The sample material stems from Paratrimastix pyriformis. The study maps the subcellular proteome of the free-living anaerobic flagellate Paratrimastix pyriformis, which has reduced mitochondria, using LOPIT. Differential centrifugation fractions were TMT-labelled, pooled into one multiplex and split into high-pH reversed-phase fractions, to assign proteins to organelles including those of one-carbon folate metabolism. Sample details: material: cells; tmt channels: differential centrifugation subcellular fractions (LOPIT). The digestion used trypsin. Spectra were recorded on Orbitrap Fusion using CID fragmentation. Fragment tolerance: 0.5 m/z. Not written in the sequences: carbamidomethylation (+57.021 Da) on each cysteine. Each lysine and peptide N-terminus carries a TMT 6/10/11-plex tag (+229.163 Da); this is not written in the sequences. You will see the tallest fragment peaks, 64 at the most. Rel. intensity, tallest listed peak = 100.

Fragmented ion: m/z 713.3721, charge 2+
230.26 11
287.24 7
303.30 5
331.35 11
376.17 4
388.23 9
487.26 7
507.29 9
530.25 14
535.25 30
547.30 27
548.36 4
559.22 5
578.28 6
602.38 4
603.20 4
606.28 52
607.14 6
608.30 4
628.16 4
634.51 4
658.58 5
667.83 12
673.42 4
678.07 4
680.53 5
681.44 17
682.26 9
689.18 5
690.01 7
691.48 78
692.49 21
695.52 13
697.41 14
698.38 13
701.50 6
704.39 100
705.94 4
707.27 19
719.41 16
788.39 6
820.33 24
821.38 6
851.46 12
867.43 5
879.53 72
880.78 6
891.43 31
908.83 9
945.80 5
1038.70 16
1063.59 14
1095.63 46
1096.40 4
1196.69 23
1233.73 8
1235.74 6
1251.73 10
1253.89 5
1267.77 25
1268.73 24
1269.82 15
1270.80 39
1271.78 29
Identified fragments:
a1	303.30
b1	331.35
b2	388.23
a3	507.29
y5-NH3	530.25
b3	535.25
y5	547.30
a4	578.28
b4	606.28
b4 13C	607.14
y6-H2O	689.18
b5-H2O	701.50
p-H2O^2+	704.39
y6	707.27
b5	719.41
y7	820.33
y7 13C	821.38
a6	851.46
b6	879.53
y8	891.43
y9	1038.70
b8	1063.59
y10	1095.63
b10-H2O	1233.73
b10	1251.73
Assignment: TGFALCPSSTR (very strong)
Mods: only the fixed ones | Monoisotopic mass: 1424.7285 Da | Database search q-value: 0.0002 | Protein: Aminoacyl-histidine dipeptidase (PAPYR_4967, A0ABQ8UIW2) | Species: Paratrimastix pyriformis | Neutral mass: 1424.730 Da